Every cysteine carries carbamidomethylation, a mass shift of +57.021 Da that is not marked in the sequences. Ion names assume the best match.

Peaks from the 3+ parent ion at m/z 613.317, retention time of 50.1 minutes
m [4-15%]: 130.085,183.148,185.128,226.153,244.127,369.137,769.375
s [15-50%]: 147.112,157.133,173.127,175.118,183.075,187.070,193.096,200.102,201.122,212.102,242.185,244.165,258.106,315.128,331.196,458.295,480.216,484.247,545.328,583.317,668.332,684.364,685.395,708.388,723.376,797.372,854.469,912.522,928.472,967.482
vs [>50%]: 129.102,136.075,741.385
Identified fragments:
147.11	y1 +K
458.30	y4 +PIT
545.33	y5 +S
708.39	y6 +Y
928.47	y8 +GY
668.33	b6
797.37	b7 +E
967.48	b9 +LG
484.25	b9 2+
129.10	y1-H2O
130.09	y1-NH3
769.38	a7
136.08	immonium Y
Possible sequences:
1. DGRPIEELGYYSPITK - 99%
Calculated monoisotopic mass: 1836.9258 Da | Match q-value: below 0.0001 | Taxon: Phaeodactylum tricornutum | Neutral mass: 1836.929 Da | Stretches of unproven order: D1-E6, P13-T15

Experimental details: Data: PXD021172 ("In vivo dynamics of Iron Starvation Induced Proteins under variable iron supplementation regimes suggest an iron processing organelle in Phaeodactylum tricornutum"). Material from Phaeodactylum tricornutum was analysed. Recorded for this sample: material: cells. Enzymatic digestion was performed using trypsin. Spectra were acquired on Q Exactive Plus.